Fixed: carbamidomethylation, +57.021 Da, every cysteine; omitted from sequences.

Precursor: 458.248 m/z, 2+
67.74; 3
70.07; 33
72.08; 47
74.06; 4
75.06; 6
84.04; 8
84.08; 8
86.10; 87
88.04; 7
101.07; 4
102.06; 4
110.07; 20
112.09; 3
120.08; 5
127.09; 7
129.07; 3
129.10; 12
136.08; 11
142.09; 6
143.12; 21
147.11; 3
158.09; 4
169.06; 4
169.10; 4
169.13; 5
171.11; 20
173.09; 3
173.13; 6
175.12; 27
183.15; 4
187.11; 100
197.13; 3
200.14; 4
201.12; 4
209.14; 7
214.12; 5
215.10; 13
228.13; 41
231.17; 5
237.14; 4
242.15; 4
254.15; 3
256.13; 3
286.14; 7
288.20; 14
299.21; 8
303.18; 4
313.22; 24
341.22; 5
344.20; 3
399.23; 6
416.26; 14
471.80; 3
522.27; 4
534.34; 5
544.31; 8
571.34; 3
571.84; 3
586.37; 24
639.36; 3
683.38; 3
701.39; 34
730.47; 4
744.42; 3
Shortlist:
1) DVDGILQR (99%)
Mods: none | Chemical formula: C38H66N12O14 | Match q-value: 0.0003 | Order not shown by the fragments: D1-V2, G4-I5
Peak labels:
- y1, 175.12
- y2, 303.18
- y3, 416.26
- y5, 586.37
- y6, 701.39
- b2, 215.10
- y1-NH3, 158.09
- y3-NH3, 399.23
- y6-H2O, 683.38
- a1, 88.04
- a2, 187.11
- int(GI-CO), 143.12
- int(GI), 171.11
- int(LQ), 242.15
- Imm-V, 72.08
- Imm-Q-NH3, 84.04
- Imm-L/I, 86.10
- Imm-Q, 101.07
- Imm-R-NH3, 112.09

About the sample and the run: Digestion: trypsin. The fragmentation method was HCD, and the measurements were made on Q Exactive.